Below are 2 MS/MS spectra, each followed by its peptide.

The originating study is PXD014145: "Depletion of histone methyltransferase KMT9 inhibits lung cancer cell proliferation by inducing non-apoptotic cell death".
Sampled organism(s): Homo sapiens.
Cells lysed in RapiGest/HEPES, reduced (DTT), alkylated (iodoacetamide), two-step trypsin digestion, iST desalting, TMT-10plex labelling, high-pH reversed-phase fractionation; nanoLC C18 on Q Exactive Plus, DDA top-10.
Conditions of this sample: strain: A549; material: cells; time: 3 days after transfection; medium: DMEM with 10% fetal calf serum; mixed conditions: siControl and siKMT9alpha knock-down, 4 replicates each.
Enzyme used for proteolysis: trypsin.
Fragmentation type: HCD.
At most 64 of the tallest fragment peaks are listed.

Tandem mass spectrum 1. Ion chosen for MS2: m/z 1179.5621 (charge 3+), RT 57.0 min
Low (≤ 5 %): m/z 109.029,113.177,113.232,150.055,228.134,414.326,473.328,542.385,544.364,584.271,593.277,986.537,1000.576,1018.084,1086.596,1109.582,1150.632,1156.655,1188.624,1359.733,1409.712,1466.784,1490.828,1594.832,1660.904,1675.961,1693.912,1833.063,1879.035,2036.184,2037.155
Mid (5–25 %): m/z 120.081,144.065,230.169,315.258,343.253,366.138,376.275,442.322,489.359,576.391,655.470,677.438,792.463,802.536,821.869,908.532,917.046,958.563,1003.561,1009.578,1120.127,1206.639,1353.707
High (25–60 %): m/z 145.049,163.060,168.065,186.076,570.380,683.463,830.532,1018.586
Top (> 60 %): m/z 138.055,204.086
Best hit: [TMT6plex]-LVQLFPN[Glycan:HexNAc2Hex8]DTSLK[TMT6plex] selected as M+1
Certainty: 90%
Organism: Homo sapiens
Residues the ladder does not order: P6-N7
Fragment annotation:
ion	m/z
y1	376.275
y2	489.359
y3	576.391
y4	677.438
y5	792.463
y7	1003.561
y8	1150.632
y11	1490.828
b1	343.253
b2	442.322
b3	570.380
b4	683.463
b5	830.532
b8	1156.655
y7-NH3	986.537
a1	315.258
a2	414.326
a3	542.385
a4	655.470
a5	802.536
HexNAc fragment oxonium	138.055
HexNAc fragment oxonium	144.065
HexNAc-2H2O oxonium	168.065
HexNAc-H2O oxonium	186.076
HexNAc oxonium	204.086
HexHexNAc oxonium	366.138
Y0²⁺	917.046
Y1²⁺	1018.586
Y2²⁺	1120.127
VQ internal	228.134
immonium F	120.081
cleaved tag	230.169

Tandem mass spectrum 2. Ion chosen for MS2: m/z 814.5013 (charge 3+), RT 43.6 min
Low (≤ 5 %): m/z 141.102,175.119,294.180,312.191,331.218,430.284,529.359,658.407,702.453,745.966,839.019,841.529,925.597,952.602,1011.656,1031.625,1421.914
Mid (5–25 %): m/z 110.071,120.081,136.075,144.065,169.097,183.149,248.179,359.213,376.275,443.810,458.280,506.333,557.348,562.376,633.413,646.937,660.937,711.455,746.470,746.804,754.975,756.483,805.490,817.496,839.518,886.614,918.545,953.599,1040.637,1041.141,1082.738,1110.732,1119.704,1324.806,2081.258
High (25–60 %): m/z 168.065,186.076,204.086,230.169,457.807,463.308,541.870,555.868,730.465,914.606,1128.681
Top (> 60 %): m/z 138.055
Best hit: [TMT6plex]-EVVK[TMT6plex]PVPITSPAVSK[TMT6plex] plus O-linked sugar of composition HexNAc1 (+203.079 Da), site not determined
Certainty: 90%
Fragment annotation:
ion	m/z
y1	376.275
y2	463.308
y3	562.376
y4	633.413
y5	730.465
y6	817.496
y7	918.545
y8	1031.625
y9	1128.681
y11	1324.806
y12²⁺	841.529
b1	359.213
b2	458.280
b3	557.348
b4	914.606
b4²⁺	457.807
b5	1011.656
b5²⁺	506.333
b6	1110.732
b6²⁺	555.868
b8²⁺	660.937
b9	1421.914
b9²⁺	711.455
b10²⁺	754.975
b12²⁺	839.019
b9-H2O²⁺	702.453
b10-H2O²⁺	745.966
a1	331.218
a2	430.284
a3	529.359
a4	886.614
a6	1082.738
HexNAc fragment oxonium	138.055
HexNAc fragment oxonium	144.065
HexNAc-2H2O oxonium	168.065
HexNAc-H2O oxonium	186.076
HexNAc oxonium	204.086
Y0³⁺	746.804
Y0²⁺	1119.704
PA-CO internal	141.102
PA internal	169.097
PVP internal	294.180
PIT internal	312.191
cleaved tag	230.169
b10-H2O²⁺+i	746.470
b12²⁺+i	839.518